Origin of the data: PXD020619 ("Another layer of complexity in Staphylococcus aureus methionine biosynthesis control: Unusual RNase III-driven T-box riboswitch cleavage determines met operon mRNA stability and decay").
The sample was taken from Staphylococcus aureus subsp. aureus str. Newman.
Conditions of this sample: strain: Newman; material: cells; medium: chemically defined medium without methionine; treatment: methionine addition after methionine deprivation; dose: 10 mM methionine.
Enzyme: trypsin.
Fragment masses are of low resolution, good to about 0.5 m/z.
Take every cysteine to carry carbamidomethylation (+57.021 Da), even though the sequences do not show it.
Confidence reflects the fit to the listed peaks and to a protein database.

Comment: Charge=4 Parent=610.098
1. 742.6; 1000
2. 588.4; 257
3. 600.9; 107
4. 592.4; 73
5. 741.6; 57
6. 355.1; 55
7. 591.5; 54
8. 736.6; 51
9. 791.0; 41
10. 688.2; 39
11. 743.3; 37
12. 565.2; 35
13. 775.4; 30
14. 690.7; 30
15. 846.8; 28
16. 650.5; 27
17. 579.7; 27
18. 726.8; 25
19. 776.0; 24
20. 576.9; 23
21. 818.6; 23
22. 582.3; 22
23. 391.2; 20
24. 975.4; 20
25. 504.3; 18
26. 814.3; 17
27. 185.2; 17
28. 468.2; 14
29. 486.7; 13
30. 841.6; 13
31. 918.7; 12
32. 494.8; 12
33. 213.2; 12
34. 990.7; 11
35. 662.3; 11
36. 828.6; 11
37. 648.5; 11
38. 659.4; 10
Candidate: LVYIKEPITDLSLENIQAHLK
Estimated confidence: 0.99
Modifications: none; Explained intensity: 52%; Backbone bonds with an ion: 6 of 20; Protein: Uncharacterized protein (NWMN_0777, A0A0H3K6W8); Protein positions: 125-145; Taxon: Staphylococcus aureus
What each peak is:
1. 742.6; 1000 [y19+++]
2. 588.4; 257 [n/a]
3. 600.9; 107 [n/a]
4. 592.4; 73 [n/a]
5. 741.6; 57 [y13++]
6. 355.1; 55 [n/a]
7. 591.5; 54 [n/a]
8. 736.6; 51 [n/a]
9. 791.0; 41 [n/a]
10. 688.2; 39 [y18+++]
11. 743.3; 37 [n/a]
12. 565.2; 35 [n/a]
13. 775.4; 30 [n/a]
14. 690.7; 30 [n/a]
15. 846.8; 28 [y15++]
16. 650.5; 27 [y17+++]
17. 579.7; 27 [n/a]
18. 726.8; 25 [n/a]
19. 776.0; 24 [n/a]
20. 576.9; 23 [y10++]
21. 818.6; 23 [n/a]
22. 582.3; 22 [n/a]
23. 391.2; 20 [n/a]
24. 975.4; 20 [y17++]
25. 504.3; 18 [n/a]
26. 814.3; 17 [n/a]
27. 185.2; 17 [n/a]
28. 468.2; 14 [n/a]
29. 486.7; 13 [n/a]
30. 841.6; 13 [n/a]
31. 918.7; 12 [n/a]
32. 494.8; 12 [n/a]
33. 213.2; 12 [n/a]
34. 990.7; 11 [n/a]
35. 662.3; 11 [n/a]
36. 828.6; 11 [n/a]
37. 648.5; 11 [n/a]
38. 659.4; 10 [n/a]